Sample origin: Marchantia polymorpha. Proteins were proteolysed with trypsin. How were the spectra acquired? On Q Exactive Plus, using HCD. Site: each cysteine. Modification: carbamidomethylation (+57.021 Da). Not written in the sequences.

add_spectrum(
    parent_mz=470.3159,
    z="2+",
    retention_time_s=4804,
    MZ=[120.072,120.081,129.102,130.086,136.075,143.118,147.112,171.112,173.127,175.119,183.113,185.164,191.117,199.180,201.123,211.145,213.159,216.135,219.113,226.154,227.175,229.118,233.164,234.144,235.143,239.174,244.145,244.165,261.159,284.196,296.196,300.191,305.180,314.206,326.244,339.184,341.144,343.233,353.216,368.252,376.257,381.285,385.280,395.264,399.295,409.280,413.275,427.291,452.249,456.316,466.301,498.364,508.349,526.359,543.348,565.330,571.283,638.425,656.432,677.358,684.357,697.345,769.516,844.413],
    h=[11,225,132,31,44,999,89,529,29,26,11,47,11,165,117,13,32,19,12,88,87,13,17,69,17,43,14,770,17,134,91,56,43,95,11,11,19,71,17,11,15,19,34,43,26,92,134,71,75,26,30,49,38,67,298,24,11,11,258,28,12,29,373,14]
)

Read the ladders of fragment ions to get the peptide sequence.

The precursor at m/z 470.3159, charge 2+, has a neutral mass of 938.617 Da.

y series, read from the C-terminus, beginning at water plus a proton (19.018):
y1 147.112: +128.094 = K
y2 244.165: +97.053 = P
y3 343.233: +99.068 = V
y4 456.316: +113.083 = L/I
y5 543.348: +87.032 = S
y6 656.432: +113.084 = L/I
y7 769.516: +113.084 = L/I
From the last y ion to the intact peptide (MH+): 170.11 = maybe A + V, or G + L/I; order not shown

b series, N-terminal residue first, counted from a proton (1.007):
b2 171.112: +170.105 = maybe A + V, or G + L/I; order not shown
b3 284.196: +113.084 = L/I

Reading, N- to C-terminus: [170.105 Da]LLSLVPK (unresolved stretches are given as masses). L = Leu or Ile.

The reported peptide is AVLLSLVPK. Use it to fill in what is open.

The gap of 170.105 is AV, calculated 170.106.
Peptide mass: 938.616 Da (calculated).

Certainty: 99%
Interpreted peaks: 129.102 [y1-H2O] | 130.086 [y1-NH3] | 143.118 [a2] | 147.112 [y1] | 171.112 [b2] | 173.127 [LS-CO internal] | 183.113 [LS-H2O internal] | 185.164 [VL-CO internal] | 199.180 [LL-CO internal] | 201.123 [LS internal] | 213.159 [VL internal] | 226.154 [y2-H2O] | 227.175 [LL internal] | 244.165 [y2] | 284.196 [b3] | 296.196 [LLS-H2O internal] | 300.191 [SLV internal] | 314.206 [LLS internal] | 326.244 [VLL internal] | 343.233 [y3] | 376.257 [y7-H2O 2+] | 413.275 [VLLS internal] | 427.291 [LLSL internal] | 456.316 [y4] | 466.301 [b5-H2O] | 543.348 [y5] | 638.425 [y6-H2O] | 656.432 [y6] | 769.516 [y7]